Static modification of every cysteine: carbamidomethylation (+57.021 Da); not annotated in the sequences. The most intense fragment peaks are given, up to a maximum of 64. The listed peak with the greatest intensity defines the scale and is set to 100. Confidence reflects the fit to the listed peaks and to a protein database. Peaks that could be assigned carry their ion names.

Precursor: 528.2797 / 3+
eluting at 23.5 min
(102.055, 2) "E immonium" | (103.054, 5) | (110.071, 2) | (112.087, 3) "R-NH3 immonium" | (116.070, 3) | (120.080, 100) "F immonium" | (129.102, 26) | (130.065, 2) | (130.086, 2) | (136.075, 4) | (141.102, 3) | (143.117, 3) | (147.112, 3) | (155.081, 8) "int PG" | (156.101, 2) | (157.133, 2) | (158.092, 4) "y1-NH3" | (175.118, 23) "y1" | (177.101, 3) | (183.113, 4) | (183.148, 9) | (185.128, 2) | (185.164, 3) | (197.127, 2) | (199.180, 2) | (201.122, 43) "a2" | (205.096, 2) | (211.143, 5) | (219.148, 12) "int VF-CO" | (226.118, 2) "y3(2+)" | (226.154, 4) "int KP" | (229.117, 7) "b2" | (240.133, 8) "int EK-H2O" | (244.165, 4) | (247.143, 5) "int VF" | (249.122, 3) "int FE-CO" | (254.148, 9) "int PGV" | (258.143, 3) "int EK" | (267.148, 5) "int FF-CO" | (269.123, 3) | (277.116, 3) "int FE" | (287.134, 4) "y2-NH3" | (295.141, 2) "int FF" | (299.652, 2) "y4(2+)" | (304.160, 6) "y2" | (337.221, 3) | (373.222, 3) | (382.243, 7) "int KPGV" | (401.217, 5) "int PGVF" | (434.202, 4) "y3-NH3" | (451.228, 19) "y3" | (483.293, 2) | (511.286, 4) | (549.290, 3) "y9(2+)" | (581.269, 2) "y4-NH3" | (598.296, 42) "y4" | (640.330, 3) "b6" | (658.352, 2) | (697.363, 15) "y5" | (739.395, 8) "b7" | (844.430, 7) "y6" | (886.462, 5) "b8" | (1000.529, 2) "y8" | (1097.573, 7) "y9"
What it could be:
* DLEKPGVFVFFER (99%)
Modified residues: none; Elemental formula: C76H111N17O20; Error: -1.2 ppm; Bonds covered: 10 of 12; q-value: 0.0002; Observed mass: 1581.817 Da; Order not fixed by the main ion series: D1-L2, E3-K4

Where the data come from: Enzyme used for proteolysis: trypsin. Fragmentation: HCD; instrument: Q Exactive HF.